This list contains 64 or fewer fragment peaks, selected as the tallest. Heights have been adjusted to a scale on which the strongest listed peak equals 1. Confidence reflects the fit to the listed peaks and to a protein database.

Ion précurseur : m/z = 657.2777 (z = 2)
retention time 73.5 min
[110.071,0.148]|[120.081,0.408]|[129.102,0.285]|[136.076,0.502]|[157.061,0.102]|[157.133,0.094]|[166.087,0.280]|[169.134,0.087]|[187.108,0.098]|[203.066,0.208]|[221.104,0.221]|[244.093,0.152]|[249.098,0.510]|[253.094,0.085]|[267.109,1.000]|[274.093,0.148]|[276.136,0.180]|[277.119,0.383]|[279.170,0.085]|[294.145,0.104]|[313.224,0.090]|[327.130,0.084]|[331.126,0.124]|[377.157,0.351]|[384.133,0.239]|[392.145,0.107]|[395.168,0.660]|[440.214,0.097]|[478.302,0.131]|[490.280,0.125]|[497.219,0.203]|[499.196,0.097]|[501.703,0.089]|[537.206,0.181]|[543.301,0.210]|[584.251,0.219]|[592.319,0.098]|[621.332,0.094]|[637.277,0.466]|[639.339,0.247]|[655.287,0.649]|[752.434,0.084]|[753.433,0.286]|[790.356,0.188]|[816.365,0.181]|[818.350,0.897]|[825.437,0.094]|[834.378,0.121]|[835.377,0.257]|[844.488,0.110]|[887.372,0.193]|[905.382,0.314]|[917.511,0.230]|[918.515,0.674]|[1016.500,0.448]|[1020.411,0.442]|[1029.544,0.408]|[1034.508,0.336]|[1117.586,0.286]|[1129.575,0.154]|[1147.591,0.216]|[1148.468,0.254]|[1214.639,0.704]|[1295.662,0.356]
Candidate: MHDLSAYSDQF
Confidence in the match: 0.99
PTMs: none; Formula: C57H80N14O20S; Calculated mass: 1312.5394 Da; Precursor mass error: +1.1 ppm; Intensity explained: 38%; Cleavages seen: 8 of 10; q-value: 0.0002; Taxon: Homo sapiens; Neutral mass: 1312.541 Da; Order not shown by the fragments: M1-D3
Ion assignments: immonium H = 110.071, immonium F = 120.081, immonium Y = 136.076, y1 = 166.087, y2-18 = 276.136, y2-17 = 277.119, y2 = 294.145, int. SDQ = 331.126, b3 = 384.133, y3-17 = 392.145, b4 = 497.219, b9-18^2 = 501.703, b5 = 584.251, b6-18 = 637.277, b6 = 655.287, a7 = 790.356, b7 = 818.350, b8-18 = 887.372, b8 = 905.382, b9 = 1020.411, b10 = 1148.468
Probable co-eluting peptide: EHQPDNIKALF, charge 2, m/z 656.34; its peaks: b2 = 267.109, y2 = 279.170, b3 = 395.168, y4 = 478.302, b7 = 834.378, y8 = 917.511

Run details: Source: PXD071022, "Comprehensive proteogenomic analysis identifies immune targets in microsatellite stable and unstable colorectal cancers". Sample from Homo sapiens. Sample conditions: material: primary tumor tissue (colon); clinical group: colorectal adenocarcinoma; extract: HLA class I peptides (W6/32 immunoprecipitation). The peptides were analyzed without enzymatic digestion. Measured on Orbitrap Ascend.